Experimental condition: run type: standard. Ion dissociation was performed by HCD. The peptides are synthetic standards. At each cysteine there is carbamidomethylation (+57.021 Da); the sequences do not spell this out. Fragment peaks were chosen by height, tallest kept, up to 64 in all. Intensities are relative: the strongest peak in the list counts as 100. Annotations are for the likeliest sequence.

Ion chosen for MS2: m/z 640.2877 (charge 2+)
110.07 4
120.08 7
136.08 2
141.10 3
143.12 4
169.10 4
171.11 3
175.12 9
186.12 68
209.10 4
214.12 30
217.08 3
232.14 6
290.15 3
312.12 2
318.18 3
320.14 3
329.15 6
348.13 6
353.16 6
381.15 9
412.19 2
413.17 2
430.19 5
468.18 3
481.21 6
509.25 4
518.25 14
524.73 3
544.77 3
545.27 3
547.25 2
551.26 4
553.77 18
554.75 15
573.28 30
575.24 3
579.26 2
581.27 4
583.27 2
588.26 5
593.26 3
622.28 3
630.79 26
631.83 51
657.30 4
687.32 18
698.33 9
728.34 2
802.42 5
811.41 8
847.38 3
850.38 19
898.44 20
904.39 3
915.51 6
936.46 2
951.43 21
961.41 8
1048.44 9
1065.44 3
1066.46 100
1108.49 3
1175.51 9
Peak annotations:
Imm-Y	136.08
y1	175.12
a2	186.12
b2	214.12
DT internal	217.08
y2	290.15
b3-NH3	312.12
b3	329.15
b4-H2O	412.19
b4-NH3	413.17
b4	430.19
y8-H2O²⁺	524.73
y4	573.28
b5-H2O	575.24
y9²⁺	583.27
b5	593.26
y5	687.32
y6	850.38
y7	951.43
y8-H2O	1048.44
y8	1066.46
Assignment: NVDTYNPWDR (almost certain)
Calculated monoisotopic mass: 1278.5629 Da; Backbone bonds with an ion: 8 of 9; Measured neutral mass: 1278.561 Da